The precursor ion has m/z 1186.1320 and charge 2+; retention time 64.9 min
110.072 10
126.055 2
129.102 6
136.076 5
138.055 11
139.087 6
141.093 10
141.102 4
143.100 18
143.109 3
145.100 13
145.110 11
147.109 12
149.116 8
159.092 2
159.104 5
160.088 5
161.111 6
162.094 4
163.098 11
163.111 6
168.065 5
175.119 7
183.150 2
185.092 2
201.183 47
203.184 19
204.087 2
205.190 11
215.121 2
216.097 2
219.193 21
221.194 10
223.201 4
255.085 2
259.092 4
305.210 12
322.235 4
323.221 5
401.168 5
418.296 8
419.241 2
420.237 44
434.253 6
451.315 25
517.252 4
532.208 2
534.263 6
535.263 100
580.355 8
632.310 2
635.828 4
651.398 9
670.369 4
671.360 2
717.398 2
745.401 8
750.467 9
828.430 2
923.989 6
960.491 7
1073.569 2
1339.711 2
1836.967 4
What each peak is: {"y1 +K(itraq8)": 451.315, "y2 +E": 580.355, "y3 +A": 651.398, "y4 +V": 750.467, "y14": 1836.967, "b1 +(itraq8)-D": 420.237, "b2 +D": 535.263, "b3 +P": 632.310, "b4 +L": 745.401, "b6 +TN": 960.491, "b7 +L": 1073.569, "b2-H2O": 517.252, "b5-H2O": 828.430, "tag ion": 305.210}
Sequence: (itraq8)-DDPLTNLNTAFDVAEK(itraq8) - 0.99
Molecular formula: C90[13C]14H167N25[15N]2O35 | Calculated mass: 2370.2528 Da | Error: -1.4 ppm | Intensity explained: 40% | Backbone bonds with an ion: 10 of 15 | Observed mass: 2370.249 Da | Stretches of unproven order: T5-N6, N8-D12

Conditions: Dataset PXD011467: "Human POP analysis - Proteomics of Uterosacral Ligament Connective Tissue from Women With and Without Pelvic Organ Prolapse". The specimen is from Homo sapiens. Sample details: material: uterosacral ligament connective tissue. The proteins had been digested by trypsin. Tandem mass spectra were obtained on Q Exactive.